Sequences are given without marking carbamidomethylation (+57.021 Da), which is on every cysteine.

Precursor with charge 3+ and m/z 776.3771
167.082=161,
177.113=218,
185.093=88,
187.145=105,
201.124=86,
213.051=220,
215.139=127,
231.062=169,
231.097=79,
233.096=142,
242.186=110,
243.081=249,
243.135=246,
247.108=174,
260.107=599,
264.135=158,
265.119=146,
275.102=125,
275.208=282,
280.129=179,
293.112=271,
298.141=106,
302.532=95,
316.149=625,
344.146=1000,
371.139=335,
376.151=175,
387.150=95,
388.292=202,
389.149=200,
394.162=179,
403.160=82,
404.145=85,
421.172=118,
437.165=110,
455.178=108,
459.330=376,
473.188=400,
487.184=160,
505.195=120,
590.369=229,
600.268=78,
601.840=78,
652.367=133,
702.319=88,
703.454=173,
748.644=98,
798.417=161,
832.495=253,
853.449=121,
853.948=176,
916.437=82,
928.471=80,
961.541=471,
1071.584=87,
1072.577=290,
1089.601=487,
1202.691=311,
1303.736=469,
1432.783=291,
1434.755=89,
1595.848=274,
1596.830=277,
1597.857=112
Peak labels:
275.208: y2
388.292: y3
459.330: y4
590.369: y5
703.454: y6
832.495: y7
961.541: y8
1089.601: y9
1202.691: y10
601.840: y10++
1303.736: y11
652.367: y11++
1432.783: y12
1595.848: y13
798.417: y13++
231.062: b2
344.146: b3
473.188: b4
1071.584: y9-H2O
1072.577: y9-NH3
853.449: y14-H2O++
853.948: y14-NH3++
213.051: b2-H2O
455.178: b4-H2O
316.149: a3
187.145: internal TL-CO
215.139: internal TL
231.097: internal ET
242.186: internal LK
243.135: internal LE
260.107: internal MQ
265.119: internal YE-CO
275.102: internal YE-H2O
293.112: internal YE
371.139: internal EMQ-H2O
376.151: internal YET-H2O
387.150: internal QEE
389.149: internal EMQ
394.162: internal YET
403.160: internal QYE-H2O
421.172: internal QYE
Sequence: (fo)-SDLEMQYETLQEELMALKK (80%); else S(fo)DLEMQYETLQEELMALKK (10%)
The doubt is over which residue is modified.
Source protein: Keratin, type I cytoskeletal 9 (KRT9, P35527); Position in protein: 272-290; Species: Homo sapiens

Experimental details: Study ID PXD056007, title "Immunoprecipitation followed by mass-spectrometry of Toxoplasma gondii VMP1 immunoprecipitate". Sample organism: Toxoplasma gondii RH. Sample details: strain: RH TIR1; material: tachyzoites grown in human foreskin fibroblasts; genotype: parental (RHTIR1); treatment: no auxin (IAA); time: 48 h post-infection; extract: anti-HA immunoprecipitate. Digestion of the proteins employed trypsin. Fragmentation: HCD; instrument: Q Exactive HF.